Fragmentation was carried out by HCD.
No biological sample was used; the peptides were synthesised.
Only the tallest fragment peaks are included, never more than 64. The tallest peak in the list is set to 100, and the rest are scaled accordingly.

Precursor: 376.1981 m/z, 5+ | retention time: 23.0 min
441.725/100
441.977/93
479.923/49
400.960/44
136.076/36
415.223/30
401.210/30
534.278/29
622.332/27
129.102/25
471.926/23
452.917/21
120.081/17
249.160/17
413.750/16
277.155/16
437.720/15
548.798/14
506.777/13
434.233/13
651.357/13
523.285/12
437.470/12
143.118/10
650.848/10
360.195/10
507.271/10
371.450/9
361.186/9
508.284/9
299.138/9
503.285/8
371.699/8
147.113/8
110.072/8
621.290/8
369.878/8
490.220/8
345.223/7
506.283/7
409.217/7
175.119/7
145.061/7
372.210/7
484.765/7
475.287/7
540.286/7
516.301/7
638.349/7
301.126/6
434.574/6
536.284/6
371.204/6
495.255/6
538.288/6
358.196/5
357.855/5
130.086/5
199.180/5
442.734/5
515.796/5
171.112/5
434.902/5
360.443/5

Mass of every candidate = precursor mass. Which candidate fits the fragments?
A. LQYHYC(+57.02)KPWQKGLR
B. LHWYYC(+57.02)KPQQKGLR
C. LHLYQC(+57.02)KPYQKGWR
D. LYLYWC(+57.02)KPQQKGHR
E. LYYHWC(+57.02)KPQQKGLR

Answer: E (LYYHWC(+57.02)KPQQKGLR).

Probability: 0.95
Fragment assignments: 110.072 = immonium H, 136.076 = immonium Y, 175.119 = y1, 249.160 = a2, 277.155 = b2, 345.223 = y3, 372.210 = y9³⁺, 413.750 = y7²⁺, 434.233 = y10³⁺, 479.923 = y11³⁺, 534.278 = y12³⁺, 650.848 = y10²⁺